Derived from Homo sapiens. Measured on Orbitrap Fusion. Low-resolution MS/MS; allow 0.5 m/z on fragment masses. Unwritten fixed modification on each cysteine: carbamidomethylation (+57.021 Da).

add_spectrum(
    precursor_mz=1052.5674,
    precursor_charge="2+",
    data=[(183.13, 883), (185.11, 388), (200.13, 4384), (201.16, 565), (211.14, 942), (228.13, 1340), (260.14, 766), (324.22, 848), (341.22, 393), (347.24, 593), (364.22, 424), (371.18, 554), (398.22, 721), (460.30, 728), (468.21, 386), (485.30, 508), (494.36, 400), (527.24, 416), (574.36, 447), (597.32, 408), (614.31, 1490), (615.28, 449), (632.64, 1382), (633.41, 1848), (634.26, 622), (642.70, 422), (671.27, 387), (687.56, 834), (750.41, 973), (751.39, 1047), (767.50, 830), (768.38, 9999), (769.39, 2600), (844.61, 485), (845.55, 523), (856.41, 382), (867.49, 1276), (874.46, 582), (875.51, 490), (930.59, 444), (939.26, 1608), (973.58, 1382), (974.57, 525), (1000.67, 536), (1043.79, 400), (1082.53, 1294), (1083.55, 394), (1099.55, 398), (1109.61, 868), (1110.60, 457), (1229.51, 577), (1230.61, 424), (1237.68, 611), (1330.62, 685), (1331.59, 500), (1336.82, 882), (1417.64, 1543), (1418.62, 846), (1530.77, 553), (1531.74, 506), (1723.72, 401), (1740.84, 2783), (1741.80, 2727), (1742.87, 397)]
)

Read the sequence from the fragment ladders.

The precursor appears at m/z 1052.5674 with charge 2+; its neutral mass is 2103.120 Da.

From a start of water plus a proton (19.018), the y ions read from the C-terminal end:
y(n) 398.22: +379.20 = an unassigned stretch
y(n) 527.24: +129.02 = E
y(n) 614.31: +87.07 = S
y(n) 671.27: +56.96 = G
y(n) 768.38: +97.11 = P
y(n) 867.49: +99.11 = V
y(n) 1082.53: +215.04 = a gap consistent with K/Q + S, or N + T
y(n) 1229.51: +146.98 = F
y(n) 1330.62: +101.11 = T
y(n) 1417.64: +87.02 = S
y(n) 1530.77: +113.13 = L/I
y(n) 1740.84: +210.07 = a gap consistent with L/I + P
The gap from the last y ion to the whole peptide (MH+) is 363.29, which corresponds to an unassigned stretch

Series: b; read from: N-terminus; start: a proton (1.007):
b2 228.13: +227.12 = a gap consistent with A + R, or K/Q + V, or L/I + N
b(n) 364.22: +136.09 = an unassigned stretch
b(n) 574.36: +210.14 = a gap consistent with L/I + P
b(n) 687.56: +113.20 = L/I
b(n) 875.51: +187.95 = a gap consistent with G + M, or S + T
b(n) 1109.61: +234.10 = a gap consistent with A + Y, or F + S, or H + P, or M(+15.99) + S
b(n) 1237.68: +128.07 = K/Q
b(n) 1336.82: +99.14 = V

From b 1109.61, y 1082.53 and the neutral mass: 87.01 = S

Combined: [gap 227.12][gap 136.09][gap 210.14]LSTFS(K/Q)VPGSE[gap 379.20]. These steps give only the mass of each gap. Leu and Ile weigh the same, so both are written L.

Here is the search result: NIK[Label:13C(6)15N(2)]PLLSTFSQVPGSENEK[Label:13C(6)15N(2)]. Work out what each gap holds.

227.12 = NI (calculated 227.127)
136.09 = K[Label:13C(6)15N(2)] (calculated 136.109)
210.14 = PL (calculated 210.137)
379.20 = NEK[Label:13C(6)15N(2)] (calculated 379.195)
The whole peptide comes to 2103.118 Da, against 2103.120 measured.

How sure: 0.99
Annotation:
768.38 y7
200.13 a2
1740.84 y16
1741.80 y16 isotope
769.39 y7 isotope
939.26 y17++
1417.64 y13
614.31 y5
228.13 b2
1082.53 y10
867.49 y8
751.39 y7-NH3
750.41 y7-H2O
211.14 b2-NH3
1336.82 b12
1109.61 b10
1418.62 y13 isotope
687.56 b6
398.22 y3
1330.62 y12
1237.68 b11
347.24 b3-NH3
1229.51 y11
1530.77 y14
1531.74 y14 isotope
1331.59 y12 isotope
875.51 b8
1110.60 b10 isotope
574.36 b5
364.22 b3
1230.61 y11 isotope
527.24 y4
597.32 y5-NH3
1043.79 prec-H2O++
1083.55 y10 isotope
671.27 y6